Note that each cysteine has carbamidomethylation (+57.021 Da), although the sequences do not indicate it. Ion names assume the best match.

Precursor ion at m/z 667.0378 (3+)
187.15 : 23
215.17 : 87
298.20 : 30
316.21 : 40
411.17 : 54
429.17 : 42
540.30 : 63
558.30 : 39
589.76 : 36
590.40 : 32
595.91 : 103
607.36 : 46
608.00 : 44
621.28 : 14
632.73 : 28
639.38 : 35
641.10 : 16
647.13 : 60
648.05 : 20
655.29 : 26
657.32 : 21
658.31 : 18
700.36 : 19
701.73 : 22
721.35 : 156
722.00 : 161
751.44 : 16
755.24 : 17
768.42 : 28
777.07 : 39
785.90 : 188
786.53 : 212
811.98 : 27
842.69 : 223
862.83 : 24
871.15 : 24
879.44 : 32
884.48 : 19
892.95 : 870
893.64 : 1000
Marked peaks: 607.36 -> y11++ | 721.35 -> y13++ +VE | 785.90 -> y14++ +E | 842.69 -> y15++ +L | 892.95 -> y16++ +T | 595.91 -> y16+++ | 215.17 -> b2 +TI | 316.21 -> b3 +T | 429.17 -> b4 +L | 558.30 -> b5 +E | 657.32 -> b6 +V | 786.53 -> b7 +E | 777.07 -> y14-H2O++ | 298.20 -> b3-H2O | 540.30 -> b5-H2O | 639.38 -> b6-H2O | 768.42 -> b7-H2O | 879.44 -> b16-H2O++ | 187.15 -> a2
Hits:
* TITLEVEPSDTIENVK(+6.02)AK(+6.02): 90%
Modified residues: a heavy SILAC label on K16 and a heavy SILAC label on K18
Elemental formula: C74[13C]12H147N21O32
Monoisotopic mass: 1998.0924 Da
Intensity explained: 58%
Bonds covered: 6 of 17
Measured neutral mass: 1998.092 Da
Residues whose order the peaks leave open: T1-I2, P8-K18

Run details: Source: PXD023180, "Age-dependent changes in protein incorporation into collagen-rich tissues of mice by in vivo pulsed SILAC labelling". Species: Mus musculus. Conditions of this sample: treatment: pulsed SILAC heavy lysine diet. Digestion: trypsin. How were the ions fragmented? By CID. MS2 resolution: low (0.5 m/z tolerance).